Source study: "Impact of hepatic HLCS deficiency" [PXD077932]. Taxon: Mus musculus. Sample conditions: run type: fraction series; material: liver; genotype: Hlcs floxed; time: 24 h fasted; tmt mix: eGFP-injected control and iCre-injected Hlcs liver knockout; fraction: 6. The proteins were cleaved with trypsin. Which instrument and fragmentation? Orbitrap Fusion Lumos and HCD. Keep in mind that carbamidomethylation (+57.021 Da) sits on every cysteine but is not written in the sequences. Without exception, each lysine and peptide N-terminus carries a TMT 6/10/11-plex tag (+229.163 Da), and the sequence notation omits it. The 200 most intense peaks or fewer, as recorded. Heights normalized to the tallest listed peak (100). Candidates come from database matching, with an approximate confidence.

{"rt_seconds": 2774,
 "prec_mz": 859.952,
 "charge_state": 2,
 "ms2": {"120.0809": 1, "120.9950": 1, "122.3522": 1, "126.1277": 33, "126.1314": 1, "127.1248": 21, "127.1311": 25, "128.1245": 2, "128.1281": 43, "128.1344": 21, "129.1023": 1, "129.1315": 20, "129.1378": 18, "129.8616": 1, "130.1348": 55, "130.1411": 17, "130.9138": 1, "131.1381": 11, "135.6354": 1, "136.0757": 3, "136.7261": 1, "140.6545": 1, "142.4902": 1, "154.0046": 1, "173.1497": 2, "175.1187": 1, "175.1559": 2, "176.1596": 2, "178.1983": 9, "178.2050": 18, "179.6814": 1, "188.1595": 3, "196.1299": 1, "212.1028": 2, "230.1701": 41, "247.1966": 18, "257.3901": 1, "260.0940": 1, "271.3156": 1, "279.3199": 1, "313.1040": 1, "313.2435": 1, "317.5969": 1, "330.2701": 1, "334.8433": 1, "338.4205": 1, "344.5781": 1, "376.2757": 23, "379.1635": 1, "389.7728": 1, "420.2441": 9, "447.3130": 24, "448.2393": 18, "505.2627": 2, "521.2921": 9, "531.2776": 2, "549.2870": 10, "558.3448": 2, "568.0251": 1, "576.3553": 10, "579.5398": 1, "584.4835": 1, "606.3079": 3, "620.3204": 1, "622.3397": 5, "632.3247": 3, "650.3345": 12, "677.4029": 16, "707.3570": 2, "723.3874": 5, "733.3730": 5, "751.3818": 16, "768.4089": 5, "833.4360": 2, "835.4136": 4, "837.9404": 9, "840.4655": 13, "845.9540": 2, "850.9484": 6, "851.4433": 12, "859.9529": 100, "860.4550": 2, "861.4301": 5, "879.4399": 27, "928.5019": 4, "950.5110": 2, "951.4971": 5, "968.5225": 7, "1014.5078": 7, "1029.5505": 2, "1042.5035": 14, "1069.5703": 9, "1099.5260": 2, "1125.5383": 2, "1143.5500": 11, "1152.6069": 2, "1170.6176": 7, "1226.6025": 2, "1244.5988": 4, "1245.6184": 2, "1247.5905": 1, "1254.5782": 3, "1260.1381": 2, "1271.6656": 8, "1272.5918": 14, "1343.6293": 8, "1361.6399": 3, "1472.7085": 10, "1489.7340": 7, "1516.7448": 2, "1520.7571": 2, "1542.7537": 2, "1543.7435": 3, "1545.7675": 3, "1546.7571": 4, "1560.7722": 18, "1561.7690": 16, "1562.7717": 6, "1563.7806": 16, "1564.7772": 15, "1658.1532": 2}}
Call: W[+31.9898]TTTQYTEAK
Reliability: 90%
Close rivals: none close
Chemical formula: C71[13C]8H121N15[15N]2O25 | Bonds covered: 9 of 9 | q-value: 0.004 | Order not fixed by the main ion series: none
Peaks accounted for: y(1) 376.2757; y(2) 447.3130; y(3) 576.3553; y(4) 677.4029; y(5) 840.4655; y(6) 968.5225; y(7) 1069.5703; y(8) 1170.6176; y(9) 1271.6656; b(1) 448.2393; b(2) 549.2870; b(3) 650.3345; b(4) 751.3818; b(5) 879.4399; b(6) 1042.5035; b(7) 1143.5500; b(8) 1272.5918; b(9) 1343.6293; y(3)-H2O 558.3448; y(6)-H2O 950.5110; y(6)-NH3 951.4971; y(8)-H2O 1152.6069; b(2)-H2O 531.2776; b(3)-H2O 632.3247; b(4)-H2O 733.3730; b(7)-H2O 1125.5383; b(8)-H2O 1254.5782; a(1) 420.2441; a(2) 521.2921; a(3) 622.3397; a(4) 723.3874; a(6) 1014.5078; a(8) 1244.5988; p-H2O^2 850.9484; p-NH3^2 851.4433; p^2 859.9529; imm. Y 136.0757; whole tag 230.1701; tag reporter 126.1277; tag reporter 126.1314; tag reporter 127.1248; tag reporter 127.1311; tag reporter 128.1245; tag reporter 128.1281; tag reporter 128.1344; tag reporter 129.1315; tag reporter 129.1378; tag reporter 130.1348; tag reporter 130.1411; tag reporter 131.1381; p^2 M+1 860.4550